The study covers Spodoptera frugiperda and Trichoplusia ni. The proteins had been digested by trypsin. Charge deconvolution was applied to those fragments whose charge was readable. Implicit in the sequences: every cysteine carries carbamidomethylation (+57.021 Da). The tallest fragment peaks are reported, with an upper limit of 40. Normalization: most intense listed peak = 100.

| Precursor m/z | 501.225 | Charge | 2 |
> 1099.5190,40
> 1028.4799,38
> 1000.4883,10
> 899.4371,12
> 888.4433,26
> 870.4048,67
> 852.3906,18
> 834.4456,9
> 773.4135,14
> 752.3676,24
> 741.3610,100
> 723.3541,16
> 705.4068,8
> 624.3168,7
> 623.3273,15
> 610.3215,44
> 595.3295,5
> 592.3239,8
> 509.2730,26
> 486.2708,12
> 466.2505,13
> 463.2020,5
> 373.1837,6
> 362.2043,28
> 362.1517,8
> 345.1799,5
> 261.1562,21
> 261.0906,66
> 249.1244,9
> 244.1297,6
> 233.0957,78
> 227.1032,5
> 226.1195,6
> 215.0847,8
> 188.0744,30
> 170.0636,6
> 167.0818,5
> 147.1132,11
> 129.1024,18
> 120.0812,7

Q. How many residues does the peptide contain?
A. The peptide is 8 residues long.

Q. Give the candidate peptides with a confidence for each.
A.
#1 MEMTFTNK (confident)

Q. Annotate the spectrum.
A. 120.0812: immonium F, 129.1024: y1-H2O, 147.1132: y1, 233.0957: a2, 244.1297: y2-NH3, 249.1244: int TF, 261.0906: b2, 261.1562: y2, 345.1799: y3-NH3, 362.2043: y3, 509.2730: y4, 610.3215: y5, 723.3541: y6-H2O, 741.3610: y6, 852.3906: y7-H2O, 870.4048: y7

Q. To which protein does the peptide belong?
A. AP complex subunit beta (LOC118274629, A0A9R0DTC6, Spodoptera frugiperda), residues 723 to 730 (shared; other genes: 1).

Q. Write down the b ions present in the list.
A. b2.

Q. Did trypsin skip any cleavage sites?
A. Missed cleavages: none.